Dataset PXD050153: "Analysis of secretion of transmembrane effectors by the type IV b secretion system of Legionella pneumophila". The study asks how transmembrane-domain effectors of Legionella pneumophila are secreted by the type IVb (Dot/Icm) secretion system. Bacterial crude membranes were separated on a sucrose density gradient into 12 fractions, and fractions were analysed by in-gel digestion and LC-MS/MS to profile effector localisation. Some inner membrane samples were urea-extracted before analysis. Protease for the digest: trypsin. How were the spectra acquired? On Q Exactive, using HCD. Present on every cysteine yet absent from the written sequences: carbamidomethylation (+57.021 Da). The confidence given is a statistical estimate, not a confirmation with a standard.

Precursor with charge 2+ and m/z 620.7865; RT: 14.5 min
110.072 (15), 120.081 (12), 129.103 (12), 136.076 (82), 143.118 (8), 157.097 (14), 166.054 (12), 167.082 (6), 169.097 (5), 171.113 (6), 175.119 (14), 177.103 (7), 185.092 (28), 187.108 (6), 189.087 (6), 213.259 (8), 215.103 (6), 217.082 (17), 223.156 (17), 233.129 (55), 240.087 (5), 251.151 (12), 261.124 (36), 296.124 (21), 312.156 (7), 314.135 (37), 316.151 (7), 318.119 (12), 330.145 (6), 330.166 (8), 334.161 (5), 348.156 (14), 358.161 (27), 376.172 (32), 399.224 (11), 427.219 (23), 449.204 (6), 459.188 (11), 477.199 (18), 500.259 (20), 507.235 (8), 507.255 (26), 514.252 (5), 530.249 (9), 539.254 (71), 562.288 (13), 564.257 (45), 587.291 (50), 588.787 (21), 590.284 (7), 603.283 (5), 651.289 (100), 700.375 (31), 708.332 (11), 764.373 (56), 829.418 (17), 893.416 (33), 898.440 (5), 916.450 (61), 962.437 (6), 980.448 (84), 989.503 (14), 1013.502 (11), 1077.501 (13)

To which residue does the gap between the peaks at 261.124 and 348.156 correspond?
With a residue mass of 87.032, serine (S) matches the gap of 87.032.

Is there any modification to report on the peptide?
Yes. To report: oxidation on M9.

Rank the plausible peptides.
YPSELSGGM[+15.9949]QR (almost certain, 99%)

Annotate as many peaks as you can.
* 136.076 = immonium Y
* 157.097 = internal-PS-CO
* 167.082 = internal-PS-H2O
* 175.119 = y1
* 185.092 = internal-PS
* 189.087 = internal-SE-CO
* 217.082 = internal-SE
* 233.129 = a2
* 261.124 = b2
* 296.124 = internal-PSE-H2O
* 312.156 = internal-SEL-H2O
* 314.135 = internal-PSE
* 330.145 = b3-H2O
* 330.166 = internal-SEL
* 348.156 = b3
* 427.219 = internal-PSEL
* 449.204 = a4
* 459.188 = b4-H2O
* 477.199 = b4
* 500.259 = y5-CH4SO
* 507.235 = y4
* 507.255 = y10-CH4SO²⁺
* 514.252 = internal-PSELS
* 530.249 = y10-H2O²⁺
* 539.254 = y10²⁺
* 562.288 = a5
* 564.257 = y5
* 587.291 = y6-CH4SO
* 588.787 = precursor-CH4SO²⁺
* 590.284 = b5
* 651.289 = y6
* 700.375 = y7-CH4SO
* 764.373 = y7
* 829.418 = y8-CH4SO
* 893.416 = y8
* 916.450 = y9-CH4SO
* 962.437 = y9-H2O
* 980.448 = y9
* 1013.502 = y10-CH4SO
* 1077.501 = y10

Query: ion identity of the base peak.
The ion y6 gives the peak at m/z 651.289; it corresponds to the last 6 residues (SGGMQR), charge 1+.